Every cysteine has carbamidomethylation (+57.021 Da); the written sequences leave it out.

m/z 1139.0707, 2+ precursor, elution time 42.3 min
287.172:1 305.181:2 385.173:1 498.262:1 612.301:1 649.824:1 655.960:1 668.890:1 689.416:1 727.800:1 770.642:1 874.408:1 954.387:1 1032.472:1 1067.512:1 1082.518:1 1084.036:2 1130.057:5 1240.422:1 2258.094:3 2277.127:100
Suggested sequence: IPSEANDEDNLLNYGLTIASK
Reliability: 90%
Modified residues: none
Molecular formula: C98H157N25O37
Calculated mass: 2276.1172 Da
Precursor mass error: +4.2 ppm
Explained intensity: 87%
Backbone bonds with an ion: 5 of 20
Stretches of unproven order: P2-A5, D7-Y14, G15-I18, A19-K21
Fragment ions: 287.172 y3-H2O; 305.181 y3; 498.262 b5; 612.301 b6; 689.416 y7; 1082.518 y20++; 1130.057 parent-H2O++; 2277.127 parent

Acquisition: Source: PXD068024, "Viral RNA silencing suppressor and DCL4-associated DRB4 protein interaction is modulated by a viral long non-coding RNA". The sample was prepared from Nicotiana benthamiana. Experimental condition: material: leaf; treatment: TurboID-EYFP-p14 (bait); extract: streptavidin enrichment of biotinylated proteins; dose: 200 µM biotin; time: 40 h post-infiltration plus 6 h biotin; method: timsTOF Pro 2, DDA. The proteins were cleaved with trypsin.